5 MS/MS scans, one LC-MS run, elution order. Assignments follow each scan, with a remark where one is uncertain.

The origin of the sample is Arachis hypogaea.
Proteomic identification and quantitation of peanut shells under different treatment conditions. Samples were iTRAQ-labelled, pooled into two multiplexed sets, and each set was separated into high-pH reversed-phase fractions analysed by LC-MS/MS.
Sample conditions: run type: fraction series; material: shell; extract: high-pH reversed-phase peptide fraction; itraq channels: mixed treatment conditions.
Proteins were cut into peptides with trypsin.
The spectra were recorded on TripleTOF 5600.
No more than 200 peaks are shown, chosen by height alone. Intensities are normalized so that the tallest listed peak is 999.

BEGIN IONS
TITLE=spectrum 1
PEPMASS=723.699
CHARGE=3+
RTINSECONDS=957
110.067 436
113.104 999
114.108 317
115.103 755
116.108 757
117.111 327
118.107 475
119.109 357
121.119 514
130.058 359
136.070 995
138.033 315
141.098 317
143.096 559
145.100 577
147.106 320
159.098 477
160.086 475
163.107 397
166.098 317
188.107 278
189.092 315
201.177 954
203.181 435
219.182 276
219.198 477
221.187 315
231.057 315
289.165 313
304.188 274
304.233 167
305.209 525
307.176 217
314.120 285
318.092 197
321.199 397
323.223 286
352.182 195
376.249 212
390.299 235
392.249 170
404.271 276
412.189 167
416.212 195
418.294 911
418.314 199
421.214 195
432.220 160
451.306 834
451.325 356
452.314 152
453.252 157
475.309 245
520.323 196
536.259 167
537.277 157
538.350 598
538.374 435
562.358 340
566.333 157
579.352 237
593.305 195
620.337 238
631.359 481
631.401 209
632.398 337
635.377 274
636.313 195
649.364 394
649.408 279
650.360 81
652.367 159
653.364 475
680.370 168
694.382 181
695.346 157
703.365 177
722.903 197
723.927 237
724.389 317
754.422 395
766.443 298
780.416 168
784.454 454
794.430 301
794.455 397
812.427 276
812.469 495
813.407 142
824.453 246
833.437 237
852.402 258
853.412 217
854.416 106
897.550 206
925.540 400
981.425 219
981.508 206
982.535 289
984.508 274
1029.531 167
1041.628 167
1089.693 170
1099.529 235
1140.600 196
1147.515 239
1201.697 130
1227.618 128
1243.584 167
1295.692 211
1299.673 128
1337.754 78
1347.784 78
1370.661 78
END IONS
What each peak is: 451.325 -> y1 +K[iTRAQ8plex] | 538.350 -> y2 +S | 754.422 -> y4 +TD | 1243.584 -> y9 | 418.294 -> b1 +[iTRAQ8plex]-L | 475.309 -> b2 +G | 562.358 -> b3 +S | 925.540 -> b6 +SYL | 982.535 -> b7 +G | 635.377 -> y3-H2O | 794.430 -> b5-H2O | 390.299 -> a1 | 113.104 -> reporter ion | 114.108 -> reporter ion | 115.103 -> reporter ion | 116.108 -> reporter ion | 117.111 -> reporter ion | 118.107 -> reporter ion | 119.109 -> reporter ion | 121.119 -> reporter ion
Matches:
#1 [iTRAQ8plex]-LGSSYLGSDDDTDSK[iTRAQ8plex] via the M+1 peak (0.99)
Modifications: an iTRAQ 8-plex tag on the N-terminus and an iTRAQ 8-plex tag on K15 | Calculated mass: 2167.0742 Da | Explained intensity: 25% | Order not fixed by the main ion series: S4-L6, S8-D11, T12-D13

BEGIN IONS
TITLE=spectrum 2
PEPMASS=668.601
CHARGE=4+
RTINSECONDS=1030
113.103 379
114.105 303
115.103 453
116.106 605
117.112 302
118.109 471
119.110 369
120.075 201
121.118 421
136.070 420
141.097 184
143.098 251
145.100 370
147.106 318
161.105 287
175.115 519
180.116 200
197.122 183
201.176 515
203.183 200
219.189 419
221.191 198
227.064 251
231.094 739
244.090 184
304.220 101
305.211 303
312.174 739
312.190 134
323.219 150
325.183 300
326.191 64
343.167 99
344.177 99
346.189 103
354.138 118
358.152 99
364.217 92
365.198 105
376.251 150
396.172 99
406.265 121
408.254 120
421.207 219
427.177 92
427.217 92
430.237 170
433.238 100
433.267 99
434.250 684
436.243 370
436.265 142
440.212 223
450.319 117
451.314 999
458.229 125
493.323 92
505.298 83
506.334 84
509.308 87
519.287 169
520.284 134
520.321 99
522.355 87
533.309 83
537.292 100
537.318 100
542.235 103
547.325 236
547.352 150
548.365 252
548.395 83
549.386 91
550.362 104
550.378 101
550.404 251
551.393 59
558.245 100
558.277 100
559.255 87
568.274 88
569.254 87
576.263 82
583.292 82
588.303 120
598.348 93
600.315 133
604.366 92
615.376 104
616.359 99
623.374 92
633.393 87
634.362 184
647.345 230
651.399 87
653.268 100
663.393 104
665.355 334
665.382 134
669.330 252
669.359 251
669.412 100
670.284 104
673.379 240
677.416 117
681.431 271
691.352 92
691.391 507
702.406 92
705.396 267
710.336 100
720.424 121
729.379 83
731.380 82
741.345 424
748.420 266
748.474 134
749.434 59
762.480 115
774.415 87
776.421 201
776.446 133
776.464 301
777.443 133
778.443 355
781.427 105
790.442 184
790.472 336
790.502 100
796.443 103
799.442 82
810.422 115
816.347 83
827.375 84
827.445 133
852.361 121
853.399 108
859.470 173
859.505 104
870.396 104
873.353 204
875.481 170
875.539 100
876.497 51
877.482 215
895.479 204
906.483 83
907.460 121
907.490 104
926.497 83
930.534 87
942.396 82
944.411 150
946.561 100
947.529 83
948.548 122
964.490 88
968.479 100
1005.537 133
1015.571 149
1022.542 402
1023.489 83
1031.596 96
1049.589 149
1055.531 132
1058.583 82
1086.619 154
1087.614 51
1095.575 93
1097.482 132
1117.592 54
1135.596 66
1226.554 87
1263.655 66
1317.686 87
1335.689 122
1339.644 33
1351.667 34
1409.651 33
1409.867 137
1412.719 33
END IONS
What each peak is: 451.314 -> y1 +K[iTRAQ8plex] | 550.378 -> y2 +V | 681.431 -> y3 +M | 796.443 -> y4 +D | 968.479 -> y6 +GN[Deamidated] | 1055.531 -> y7 +S | 434.250 -> b1 +[iTRAQ8plex]-E | 634.362 -> b3 +IS | 691.391 -> b4 +G | 790.472 -> b5 +V | 877.482 -> b6 +S | 948.548 -> b7 +A | 1049.589 -> b8 +T | 778.443 -> y4-H2O | 583.292 -> y8-H2O++ | 1409.651 -> y10-NH3 | 616.359 -> b3-H2O | 673.379 -> b4-H2O | 859.470 -> b6-H2O | 406.265 -> a1 | 663.393 -> a4 | 325.183 -> int(PVQ) | 440.212 -> int(PVQD) | 305.211 -> tag ion | 113.103 -> reporter ion | 114.105 -> reporter ion | 115.103 -> reporter ion | 116.106 -> reporter ion | 117.112 -> reporter ion | 118.109 -> reporter ion | 119.110 -> reporter ion | 121.118 -> reporter ion
Matches:
#1 [iTRAQ8plex]-EISGVSATPVQDQSGN[Deamidated]DMVK[iTRAQ8plex] (0.65)
#2 [iTRAQ8plex]-EISGVSATPVQDQSGNDMVK[iTRAQ8plex] via the M+1 peak (0.15)
#3 other (0.20)
The extra dalton could be deamidation or an isotope peak.

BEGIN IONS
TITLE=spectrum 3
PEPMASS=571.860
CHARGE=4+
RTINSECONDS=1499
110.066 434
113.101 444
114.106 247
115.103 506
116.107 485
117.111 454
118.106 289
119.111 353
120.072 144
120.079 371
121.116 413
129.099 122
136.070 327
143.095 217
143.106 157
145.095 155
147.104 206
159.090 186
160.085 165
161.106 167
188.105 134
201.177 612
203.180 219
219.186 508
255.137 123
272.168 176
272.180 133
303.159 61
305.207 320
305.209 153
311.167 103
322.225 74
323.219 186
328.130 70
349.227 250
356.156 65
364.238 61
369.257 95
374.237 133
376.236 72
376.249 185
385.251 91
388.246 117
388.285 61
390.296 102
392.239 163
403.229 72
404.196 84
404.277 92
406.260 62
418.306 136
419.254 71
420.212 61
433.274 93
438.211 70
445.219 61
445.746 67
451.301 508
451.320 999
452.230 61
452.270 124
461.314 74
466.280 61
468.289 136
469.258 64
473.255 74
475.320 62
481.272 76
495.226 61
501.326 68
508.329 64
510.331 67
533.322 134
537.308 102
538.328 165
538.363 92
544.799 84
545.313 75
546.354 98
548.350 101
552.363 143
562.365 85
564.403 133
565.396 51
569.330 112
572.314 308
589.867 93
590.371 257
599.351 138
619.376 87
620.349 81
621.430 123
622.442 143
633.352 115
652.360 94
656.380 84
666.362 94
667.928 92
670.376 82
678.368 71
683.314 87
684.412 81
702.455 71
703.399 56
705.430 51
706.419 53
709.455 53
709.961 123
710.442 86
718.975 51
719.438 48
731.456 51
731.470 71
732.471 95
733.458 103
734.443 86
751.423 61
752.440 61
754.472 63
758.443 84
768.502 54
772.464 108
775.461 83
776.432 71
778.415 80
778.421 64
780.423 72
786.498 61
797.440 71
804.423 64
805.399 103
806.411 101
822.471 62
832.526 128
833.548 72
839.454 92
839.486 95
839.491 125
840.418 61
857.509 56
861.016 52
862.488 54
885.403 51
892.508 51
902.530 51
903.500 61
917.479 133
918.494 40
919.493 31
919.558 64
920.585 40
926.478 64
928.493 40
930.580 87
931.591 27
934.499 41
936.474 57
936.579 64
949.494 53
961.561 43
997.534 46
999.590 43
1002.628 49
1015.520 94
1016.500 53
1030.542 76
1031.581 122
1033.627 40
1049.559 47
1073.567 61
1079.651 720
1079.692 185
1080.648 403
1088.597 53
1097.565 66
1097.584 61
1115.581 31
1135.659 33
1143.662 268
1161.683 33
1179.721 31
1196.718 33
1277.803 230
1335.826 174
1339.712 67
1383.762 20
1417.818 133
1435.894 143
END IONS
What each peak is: 451.320 -> y1 +K[iTRAQ8plex] | 564.403 -> y2 +I | 621.430 -> y3 +G | 369.257 -> b1++ +[iTRAQ8plex]-K[iTRAQ8plex] | 1079.651 -> b4 +VQD | 589.867 -> b5++ +V | 1277.803 -> b6 +V | 667.928 -> b7++ +G | 1435.894 -> b8 +T | 731.470 -> y4-H2O | 113.101 -> reporter ion | 114.106 -> reporter ion | 115.103 -> reporter ion | 116.107 -> reporter ion | 117.111 -> reporter ion | 118.106 -> reporter ion | 119.111 -> reporter ion | 121.116 -> reporter ion | 590.371 -> b5++ isotope | 732.471 -> y4-H2O isotope | 1080.648 -> b4 isotope
Matches:
#1 [iTRAQ8plex]-K[iTRAQ8plex]VQDVVGTVQGIK[iTRAQ8plex] via the M+1 peak (0.80)
#2 [iTRAQ8plex]-K[iTRAQ8plex]VQDVVGTVQ[Deamidated]GIK[iTRAQ8plex] (0.15)
The extra dalton could be deamidation or an isotope peak.

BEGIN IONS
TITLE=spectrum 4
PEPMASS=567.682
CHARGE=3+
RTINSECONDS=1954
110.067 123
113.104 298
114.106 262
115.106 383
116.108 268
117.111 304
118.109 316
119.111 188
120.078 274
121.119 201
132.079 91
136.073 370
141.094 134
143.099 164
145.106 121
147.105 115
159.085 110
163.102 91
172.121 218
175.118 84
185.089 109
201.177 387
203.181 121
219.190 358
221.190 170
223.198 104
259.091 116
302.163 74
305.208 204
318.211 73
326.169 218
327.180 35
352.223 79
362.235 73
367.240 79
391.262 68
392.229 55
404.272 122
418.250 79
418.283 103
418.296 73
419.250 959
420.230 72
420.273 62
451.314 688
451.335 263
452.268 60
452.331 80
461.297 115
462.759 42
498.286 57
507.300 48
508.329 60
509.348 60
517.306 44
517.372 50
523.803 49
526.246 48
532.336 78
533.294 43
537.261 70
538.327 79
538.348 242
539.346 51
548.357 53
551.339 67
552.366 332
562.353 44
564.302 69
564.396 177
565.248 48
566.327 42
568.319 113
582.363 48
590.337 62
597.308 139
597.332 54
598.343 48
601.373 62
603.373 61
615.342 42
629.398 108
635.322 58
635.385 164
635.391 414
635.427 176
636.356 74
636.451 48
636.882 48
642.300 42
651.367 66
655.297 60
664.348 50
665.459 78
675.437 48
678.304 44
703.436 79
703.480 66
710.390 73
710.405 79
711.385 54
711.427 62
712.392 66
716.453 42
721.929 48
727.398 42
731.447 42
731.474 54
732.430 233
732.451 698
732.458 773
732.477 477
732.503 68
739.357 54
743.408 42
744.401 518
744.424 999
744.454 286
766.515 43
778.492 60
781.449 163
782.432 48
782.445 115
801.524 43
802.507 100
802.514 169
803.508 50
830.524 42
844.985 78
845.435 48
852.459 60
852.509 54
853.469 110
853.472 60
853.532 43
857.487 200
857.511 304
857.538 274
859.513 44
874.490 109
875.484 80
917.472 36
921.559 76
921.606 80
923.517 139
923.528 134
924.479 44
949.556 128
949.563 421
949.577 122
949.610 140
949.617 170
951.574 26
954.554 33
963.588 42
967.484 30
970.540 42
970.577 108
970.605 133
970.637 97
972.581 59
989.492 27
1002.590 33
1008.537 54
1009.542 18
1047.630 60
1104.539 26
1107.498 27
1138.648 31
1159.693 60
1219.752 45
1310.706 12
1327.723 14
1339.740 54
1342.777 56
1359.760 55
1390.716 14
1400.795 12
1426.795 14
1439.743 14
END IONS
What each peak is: 451.314 -> y1 +K[iTRAQ8plex] | 564.396 -> y2 +I | 635.427 -> y3 +A | 552.366 -> y9++ | 597.308 -> b2 +[iTRAQ8plex]-EY | 710.405 -> b3 +I | 781.449 -> b4 +A | 852.459 -> b5 +A | 923.517 -> b6 +A | 136.073 -> imm Y | 113.104 -> reporter ion | 114.106 -> reporter ion | 115.106 -> reporter ion | 116.108 -> reporter ion | 117.111 -> reporter ion | 118.109 -> reporter ion | 119.111 -> reporter ion | 121.119 -> reporter ion | 853.469 -> b5 isotope
Matches:
#1 [iTRAQ8plex]-EYIAAAAAAIK[iTRAQ8plex] via the M+1 peak (0.65)
#2 other (0.35)

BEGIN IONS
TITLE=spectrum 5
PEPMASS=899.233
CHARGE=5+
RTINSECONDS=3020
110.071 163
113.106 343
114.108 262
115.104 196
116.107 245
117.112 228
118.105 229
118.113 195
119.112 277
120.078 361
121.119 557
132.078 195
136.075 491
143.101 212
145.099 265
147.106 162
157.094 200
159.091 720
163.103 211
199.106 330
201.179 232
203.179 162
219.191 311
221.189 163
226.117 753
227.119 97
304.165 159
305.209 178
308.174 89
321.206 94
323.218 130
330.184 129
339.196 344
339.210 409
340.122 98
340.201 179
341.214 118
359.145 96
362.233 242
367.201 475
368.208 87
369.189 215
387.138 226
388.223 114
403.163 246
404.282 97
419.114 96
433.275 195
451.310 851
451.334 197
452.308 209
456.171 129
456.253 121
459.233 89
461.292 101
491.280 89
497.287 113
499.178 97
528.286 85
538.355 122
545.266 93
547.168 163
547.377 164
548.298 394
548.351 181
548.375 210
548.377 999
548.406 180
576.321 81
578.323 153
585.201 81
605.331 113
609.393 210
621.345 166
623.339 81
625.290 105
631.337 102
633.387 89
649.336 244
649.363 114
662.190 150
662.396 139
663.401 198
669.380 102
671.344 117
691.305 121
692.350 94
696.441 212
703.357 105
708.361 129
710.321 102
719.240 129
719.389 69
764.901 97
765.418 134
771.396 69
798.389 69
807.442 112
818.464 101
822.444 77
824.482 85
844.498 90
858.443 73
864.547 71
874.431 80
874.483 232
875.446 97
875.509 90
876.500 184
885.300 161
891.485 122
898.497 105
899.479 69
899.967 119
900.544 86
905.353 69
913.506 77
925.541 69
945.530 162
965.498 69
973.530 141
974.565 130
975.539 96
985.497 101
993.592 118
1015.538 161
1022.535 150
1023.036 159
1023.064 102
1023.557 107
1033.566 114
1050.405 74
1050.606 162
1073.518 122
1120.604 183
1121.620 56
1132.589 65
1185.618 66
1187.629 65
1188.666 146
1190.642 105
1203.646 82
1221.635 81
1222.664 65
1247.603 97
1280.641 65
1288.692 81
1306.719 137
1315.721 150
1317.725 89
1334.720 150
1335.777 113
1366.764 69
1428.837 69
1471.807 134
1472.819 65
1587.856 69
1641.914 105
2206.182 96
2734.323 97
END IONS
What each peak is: 451.310 -> y1 +K[iTRAQ8plex] | 548.375 -> y2 +P | 497.287 -> y6++ | 1050.606 -> y7 +G | 362.233 -> b1 +[iTRAQ8plex]-G | 433.275 -> b2 +A | 548.298 -> b3 +D | 649.336 -> b4 +T | 973.530 -> b7 +PQV | 1120.604 -> b8 +F | 1221.635 -> b9 +T | 1334.720 -> b10 +I | 1471.807 -> b11 +H | 764.901 -> b12++ +G | 1641.914 -> b13 +L | 1022.535 -> b16++ +WTD | 975.539 -> y6-H2O | 1033.566 -> y7-NH3 | 631.337 -> b4-H2O | 1203.646 -> b9-H2O | 1317.725 -> b10-NH3 | 945.530 -> a7 | 308.174 -> int(IHG) | 403.163 -> int(WTD) | 547.168 -> int(PEC[Carbamidomethyl]C[Carbamidomethyl]) | 662.190 -> int(PEC[Carbamidomethyl]C[Carbamidomethyl]N[Deamidated]) | 110.071 -> imm H | 136.075 -> imm Y | 159.091 -> imm W | 113.106 -> reporter ion | 114.108 -> reporter ion | 115.104 -> reporter ion | 116.107 -> reporter ion | 117.112 -> reporter ion | 118.105 -> reporter ion | 118.113 -> reporter ion | 119.112 -> reporter ion | 121.119 -> reporter ion | 1023.036 -> b16++ isotope | 1472.819 -> b11 isotope
Matches:
#1 [iTRAQ8plex]-GADTPQVFTIHGLWTDYNDGTWPEC[Carbamidomethyl]C[Carbamidomethyl]N[Deamidated]GPSFNPK[iTRAQ8plex] via the M+1 peak (0.35)
#2 [iTRAQ8plex]-GADTPQVFTIHGLWTDYN[Deamidated]DGTWPEC[Carbamidomethyl]C[Carbamidomethyl]NGPSFNPK[iTRAQ8plex] via the M+1 peak (0.30)
#3 [iTRAQ8plex]-GADTPQVFTIHGLWTDYNDGTWPEC[Carbamidomethyl]C[Carbamidomethyl]NGPSFNPK[iTRAQ8plex] via the M+2 peak (0.15)
#4 [iTRAQ8plex]-GADTPQVFTIHGLWTDYNDGTWPEC[Carbamidomethyl]C[Carbamidomethyl]NGPSFN[Deamidated]PK[iTRAQ8plex] via the M+1 peak (0.05)
The extra dalton could be deamidation or an isotope peak.